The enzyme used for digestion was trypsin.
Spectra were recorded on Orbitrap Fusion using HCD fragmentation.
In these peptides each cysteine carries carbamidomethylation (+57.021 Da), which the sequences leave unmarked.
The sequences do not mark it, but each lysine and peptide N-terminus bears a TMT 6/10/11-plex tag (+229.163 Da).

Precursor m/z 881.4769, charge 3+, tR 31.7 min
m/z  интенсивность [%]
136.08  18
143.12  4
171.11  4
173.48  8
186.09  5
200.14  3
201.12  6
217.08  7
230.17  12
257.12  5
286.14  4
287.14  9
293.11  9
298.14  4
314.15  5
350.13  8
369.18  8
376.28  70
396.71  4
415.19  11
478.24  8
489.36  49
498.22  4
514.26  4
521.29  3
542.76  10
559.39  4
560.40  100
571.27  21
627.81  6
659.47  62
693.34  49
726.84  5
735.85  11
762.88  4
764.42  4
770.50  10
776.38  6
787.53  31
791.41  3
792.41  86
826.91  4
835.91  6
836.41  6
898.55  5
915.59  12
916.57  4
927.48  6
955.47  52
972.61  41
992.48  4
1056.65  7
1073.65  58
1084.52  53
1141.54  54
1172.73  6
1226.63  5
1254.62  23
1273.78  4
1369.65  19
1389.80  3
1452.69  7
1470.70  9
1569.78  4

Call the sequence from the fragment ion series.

A neutral mass of 2641.409 Da follows from the precursor at m/z 881.4769 with charge 3+.

From a start of water plus a proton (19.018), the y ions read from the C-terminal end:
y1 376.28: +357.26 = K(+229.16)
y2 489.36: +113.08 = L/I
y3 560.40: +71.04 = A
y4 659.47: +99.07 = V
y5 787.53: +128.06 = Q
y6 915.59: +128.06 = Q
y7 972.61: +57.02 = G
y8 1073.65: +101.04 = T
y9 1172.73: +99.08 = V
y10 1273.78: +101.05 = T
MH+ minus the last y ion: 1368.64 = an unresolved gap

Series: b; read from: N-terminus; start: a proton (1.007):
b ion 521.29: +520.28 = a gap that fits Q + Y, after taking off the terminal +229.16 (order open)
b ion 693.34: +172.05 = a gap that fits D + G (order open)
b ion 792.41: +99.07 = V
b ion 955.47: +163.06 = Y
b ion 1084.52: +129.05 = E
b ion 1141.54: +57.02 = G
b ion 1254.62: +113.08 = L/I
b ion 1369.65: +115.03 = D
b ion 1470.70: +101.05 = T

That gives <520.28><172.05>VYEGLDTVTGQQVALK; these steps do not settle the rest. Read L as L or I.

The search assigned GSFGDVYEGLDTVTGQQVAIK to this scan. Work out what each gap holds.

The gap of 520.28 is (+229.16)-GSF, calculated 520.285.
The gap of 172.05 is GD, calculated 172.048.
Total: 2641.400 Da calculated, 2641.409 Da from the precursor.

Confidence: confident
Annotation: 136.08: imm. Y, 143.12: int GL-CO, 171.11: int GL, 186.09: int GQ, 201.12: int TV, 217.08: int DT, 230.17: tag ion, 257.12: int QQ, 286.14: int GLD, 287.14: int TGQ, 293.11: int YE, 314.15: int GQQ, 350.13: int YEG, 376.28: y1, 415.19: int TGQQ, 489.36: y2, 521.29: b3, 560.40: y3, 659.47: y4, 693.34: b5, 770.50: y5-NH3, 787.53: y5, 792.41: b6, 898.55: y6-NH3, 915.59: y6, 927.48: a7, 955.47: b7, 972.61: y7, 1073.65: y8, 1084.52: b8, 1141.54: b9, 1172.73: y9, 1226.63: a10, 1254.62: b10, 1273.78: y10, 1369.65: b11, 1452.69: b12-H2O, 1470.70: b12